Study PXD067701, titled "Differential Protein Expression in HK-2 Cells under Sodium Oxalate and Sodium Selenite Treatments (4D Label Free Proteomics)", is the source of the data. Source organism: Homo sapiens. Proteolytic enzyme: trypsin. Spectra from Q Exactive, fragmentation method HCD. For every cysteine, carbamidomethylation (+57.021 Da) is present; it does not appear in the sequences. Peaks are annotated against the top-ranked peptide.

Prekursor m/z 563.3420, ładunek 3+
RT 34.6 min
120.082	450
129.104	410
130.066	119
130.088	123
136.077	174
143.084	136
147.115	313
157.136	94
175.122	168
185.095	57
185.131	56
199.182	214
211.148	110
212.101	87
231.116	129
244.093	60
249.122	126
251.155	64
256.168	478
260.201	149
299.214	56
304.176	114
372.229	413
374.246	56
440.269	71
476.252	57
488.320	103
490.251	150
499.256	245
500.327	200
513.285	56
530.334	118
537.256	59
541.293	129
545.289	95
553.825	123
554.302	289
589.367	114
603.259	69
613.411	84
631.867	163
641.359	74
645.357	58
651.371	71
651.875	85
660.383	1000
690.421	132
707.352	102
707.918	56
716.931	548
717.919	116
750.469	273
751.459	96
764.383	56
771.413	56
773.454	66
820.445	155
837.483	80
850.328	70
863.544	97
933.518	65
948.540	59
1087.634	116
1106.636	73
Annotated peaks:
129.104 y1-H2O
130.088 y1-NH3
143.084 b2
147.115 y1
157.136 int AI-CO
185.131 int AI
251.155 int IH
256.168 b3
372.229 y4
500.327 y5
553.825 y10++
613.411 y6
631.867 y12++
651.371 y13-H2O++
651.875 y13-NH3++
660.383 y13++
707.918 y14-H2O++
716.931 y14++
750.469 y7
773.454 y15++
863.544 y8
1106.636 y10
Proposed peptide: AAILGGVDQIHIKPGAK 99%
Modified residues: none
Share of listed intensity explained: 50%
From protein: rRNA 2'-O-methyltransferase fibrillarin (FBL, P22087)
Protein positions: 146-162
Precursor neutral mass: 1687.004 Da